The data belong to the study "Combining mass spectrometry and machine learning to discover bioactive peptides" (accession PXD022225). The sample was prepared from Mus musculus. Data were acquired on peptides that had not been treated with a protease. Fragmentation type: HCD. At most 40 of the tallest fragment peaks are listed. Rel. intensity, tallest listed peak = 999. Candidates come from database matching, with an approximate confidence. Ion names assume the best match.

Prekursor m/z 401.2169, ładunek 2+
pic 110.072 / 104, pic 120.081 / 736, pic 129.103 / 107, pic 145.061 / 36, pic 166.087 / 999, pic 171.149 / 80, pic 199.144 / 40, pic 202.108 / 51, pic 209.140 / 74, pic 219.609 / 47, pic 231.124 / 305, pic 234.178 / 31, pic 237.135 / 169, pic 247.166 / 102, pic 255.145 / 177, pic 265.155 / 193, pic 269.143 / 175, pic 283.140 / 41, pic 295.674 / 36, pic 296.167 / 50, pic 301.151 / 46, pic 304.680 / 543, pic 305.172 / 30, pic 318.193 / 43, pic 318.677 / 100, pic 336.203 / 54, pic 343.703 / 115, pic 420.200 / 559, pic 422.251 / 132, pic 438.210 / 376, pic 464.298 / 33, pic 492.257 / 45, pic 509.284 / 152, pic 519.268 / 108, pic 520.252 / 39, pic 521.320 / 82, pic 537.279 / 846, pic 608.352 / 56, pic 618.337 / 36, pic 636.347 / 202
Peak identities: 166.09 (y1 +F); 265.16 (y2 +V); 343.70 (y6^2); 301.15 (b3 +DGK); 438.21 (b4 +H); 219.61 (b4^2); 537.28 (b5 +V); 269.14 (b5^2); 636.35 (b6 +V); 318.68 (b6^2); 283.14 (b3-18); 420.20 (b4-18); 519.27 (b5-18); 520.25 (b5-17); 618.34 (b6-18); 145.06 (a2); 509.28 (a5); 608.35 (a6); 171.15 (int. VV-28); 199.14 (int. VV); 209.14 (int. HV-28); 237.14 (int. HV); 336.20 (int. HVV); 422.25 (int. GKHV); 464.30 (int. KHVV); 110.07 (Imm-H); 120.08 (Imm-F)
Suggested sequence: DGKHVVF, probability 0.70; else something else, probability 0.30
Measured neutral mass: 800.419 Da